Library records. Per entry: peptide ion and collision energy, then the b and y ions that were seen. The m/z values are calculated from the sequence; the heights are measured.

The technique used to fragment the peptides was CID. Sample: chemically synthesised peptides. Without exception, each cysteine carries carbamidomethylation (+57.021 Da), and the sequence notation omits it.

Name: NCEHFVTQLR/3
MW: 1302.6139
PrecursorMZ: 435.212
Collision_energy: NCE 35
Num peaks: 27
144.605 4 y2++
175.119 164 y1+
208.634 27 y3++
259.158 197 y4++
271.095 30 b4++
275.081 285 b2+
288.203 201 y2+
308.692 23 y5++
344.629 115 b5++
382.227 112 y6++
394.163 872 b6++
404.123 249 b3+
416.262 428 y3+
450.756 142 y7++
508.716 16 b8++
515.277 842 y8++
517.309 999 y4+
541.182 139 b4+
565.258 23 b9++
595.293 837 y9++
616.378 159 y5+
688.251 95 b5+
763.446 70 y6+
787.319 36 b6+
888.367 6 b7+
900.505 7 y7+
1016.425 1 b8+

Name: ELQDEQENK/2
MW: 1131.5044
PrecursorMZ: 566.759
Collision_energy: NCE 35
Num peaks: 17
243.134 62 b2+
261.156 326 y2+
324.153 3 y5++
371.193 86 b3+
390.198 367 y3+
445.696 569 y7++
486.219 69 b4+
502.238 131 y8++
518.257 590 y4+
615.262 65 b5+
647.299 333 y5+
743.321 64 b6+
762.326 999 y6+
872.363 99 b7+
890.385 322 y7+
986.406 88 b8+
1003.469 28 y8+

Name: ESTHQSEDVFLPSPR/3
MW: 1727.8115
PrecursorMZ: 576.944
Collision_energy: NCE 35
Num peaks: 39
175.119 4 y1+
180.106 1 y3++
217.082 1 b2+
228.632 53 y4++
272.172 9 y2+
285.174 34 y5++
292.127 1 b5++
318.130 1 b3+
358.708 50 y6++
359.204 50 y3+
400.164 3 b7++
408.242 3 y7++
456.257 979 y4+
457.678 186 b8++
465.756 4 y8++
507.212 211 b9++
530.277 6 y9++
569.341 128 y5+
580.746 60 b10++
583.247 2 b5+
637.288 999 b11++
637.822 999 y11++
670.279 9 b6+
685.815 18 b12++
706.352 3 y12++
716.409 166 y6+
729.331 6 b13++
756.876 4 y13++
777.857 2 b14++
799.322 10 b7+
800.392 4 y14++
815.477 5 y7+
914.349 24 b8+
930.504 5 y8+
1013.417 60 b9+
1059.547 1 y9+
1160.485 43 b10+
1273.570 20 b11+
1274.638 13 y11+

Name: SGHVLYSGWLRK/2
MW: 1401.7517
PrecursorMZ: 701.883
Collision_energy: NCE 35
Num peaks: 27
282.120 369 b3+
303.214 32 y2+
329.171 3 b6++
381.188 335 b4+
401.198 2 b8++
416.298 44 y3+
455.251 8 y7++
494.238 393 b9++
494.272 393 b5+
561.327 42 y9++
602.377 74 y4+
628.830 407 b11++
629.856 586 y10++
657.336 328 b6+
658.367 181 y11++
659.399 250 y5+
744.367 111 b7+
746.431 458 y6+
801.389 58 b8+
909.494 863 y7+
987.468 52 b9+
1022.578 999 y8+
1100.552 53 b10+
1121.647 322 y9+
1256.653 30 b11+
1258.705 6 y10+
1315.727 2 y11+

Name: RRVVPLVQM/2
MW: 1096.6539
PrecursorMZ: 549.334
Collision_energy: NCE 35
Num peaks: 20
256.177 7 b4++
278.117 76 y2+
304.703 20 b5++
313.210 50 b2+
361.245 139 b6++
377.185 20 y3+
410.779 284 b7++
412.278 33 b3+
471.284 26 y8++
474.809 999 b8++
490.269 18 y4+
511.346 150 b4+
587.322 130 y5+
608.399 9 b5+
686.391 30 y6+
721.483 62 b6+
785.459 13 y7+
820.552 227 b7+
941.560 17 y8+
948.610 55 b8+

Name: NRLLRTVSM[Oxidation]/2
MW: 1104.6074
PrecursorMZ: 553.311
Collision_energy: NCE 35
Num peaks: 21
166.053 96 y1+
249.163 311 b4++
253.085 176 y2+
271.151 113 b2+
305.155 5 y5++
327.214 142 b5++
352.154 19 y3+
361.697 2 y6++
377.738 125 b6++
384.235 66 b3+
427.272 99 b7++
453.201 147 y4+
470.788 999 b8++
609.302 60 y5+
653.421 83 b5+
722.387 60 y6+
754.468 28 b6+
835.471 230 y7+
853.537 75 b7+
940.569 219 b8+
991.572 5 y8+